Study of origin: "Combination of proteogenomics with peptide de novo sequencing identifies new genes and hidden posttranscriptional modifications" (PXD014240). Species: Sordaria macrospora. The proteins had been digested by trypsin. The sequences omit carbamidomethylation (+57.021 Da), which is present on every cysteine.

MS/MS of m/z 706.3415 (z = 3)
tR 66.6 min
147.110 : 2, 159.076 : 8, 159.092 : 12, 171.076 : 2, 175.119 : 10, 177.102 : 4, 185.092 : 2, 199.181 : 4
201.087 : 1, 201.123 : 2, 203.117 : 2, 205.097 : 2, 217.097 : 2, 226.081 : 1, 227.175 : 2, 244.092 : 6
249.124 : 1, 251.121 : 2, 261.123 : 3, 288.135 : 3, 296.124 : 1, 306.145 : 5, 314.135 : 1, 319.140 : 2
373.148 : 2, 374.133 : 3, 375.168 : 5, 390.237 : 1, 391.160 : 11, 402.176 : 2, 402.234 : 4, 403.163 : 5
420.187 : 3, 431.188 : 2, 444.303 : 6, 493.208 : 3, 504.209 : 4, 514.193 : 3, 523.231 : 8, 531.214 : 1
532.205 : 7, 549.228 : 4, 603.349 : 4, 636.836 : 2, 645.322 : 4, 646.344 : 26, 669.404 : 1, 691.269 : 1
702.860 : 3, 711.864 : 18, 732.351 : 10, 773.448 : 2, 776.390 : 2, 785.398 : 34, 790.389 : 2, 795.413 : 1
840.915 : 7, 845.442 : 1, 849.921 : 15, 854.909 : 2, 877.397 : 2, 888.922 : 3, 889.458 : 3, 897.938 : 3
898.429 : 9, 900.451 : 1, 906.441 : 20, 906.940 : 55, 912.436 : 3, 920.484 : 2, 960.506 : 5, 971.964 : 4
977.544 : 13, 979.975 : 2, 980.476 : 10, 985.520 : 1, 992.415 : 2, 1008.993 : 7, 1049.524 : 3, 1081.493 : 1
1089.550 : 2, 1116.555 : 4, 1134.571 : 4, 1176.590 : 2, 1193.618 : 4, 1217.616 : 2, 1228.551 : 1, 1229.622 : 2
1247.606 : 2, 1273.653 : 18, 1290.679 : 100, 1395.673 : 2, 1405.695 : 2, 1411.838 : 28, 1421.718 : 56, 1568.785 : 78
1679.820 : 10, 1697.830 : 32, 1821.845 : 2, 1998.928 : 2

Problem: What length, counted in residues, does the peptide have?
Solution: Residues: 18.

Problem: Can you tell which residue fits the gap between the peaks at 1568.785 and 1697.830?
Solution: The match is glutamate (E): gap 129.045, residue mass 129.043.

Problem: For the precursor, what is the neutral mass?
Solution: Take the m/z, subtract 1.00728, multiply what remains by 3, and you get 2116.003 Da.

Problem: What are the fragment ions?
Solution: 175.12 = y1 +R, 444.30 = y3 +LR, 977.54 = y8, 1193.62 = y10 +SE, 1290.68 = y11 +P, 1421.72 = y12 +M, 1568.79 = y13 +F, 1697.83 = y14 +E, 906.44 = y15++ +N, 979.98 = y16++ +F, 159.08 = b2 +TG, 306.15 = b3 +F, 420.19 = b4 +N, 549.23 = b5 +E, 669.40 = y5-NH3, 1176.59 = y10-NH3, 1273.65 = y11-NH3, 636.84 = y11-H2O++, 776.39 = y13-NH3++, 1679.82 = y14-H2O, 1998.93 = y17-NH3, 288.14 = b3-H2O, 402.18 = b4-H2O, 403.16 = b4-NH3, 531.21 = b5-H2O, 532.21 = b5-NH3, 177.10 = internal GF-CO, 185.09 = internal PS, 201.09 = internal EA, 205.10 = internal GF, 226.08 = internal NE-H2O, 244.09 = internal NE, 296.12 = internal PSE-H2O, 314.14 = internal PSE, 319.14 = internal GFN, 373.15 = internal FNE-H2O, 391.16 = internal FNE

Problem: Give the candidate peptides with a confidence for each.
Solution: TGFNEFMPSEAGYLELRR
Match confidence: 99%
Probably co-isolated: LTWQSIGNPAEM(+15.99)GITQLNK, charge 3, m/z 706.36; its peaks: 603.35 = y5, 773.45 = y7, 900.45 = b8, 920.48 = y8, 1049.52 = y9, 1217.62 = y11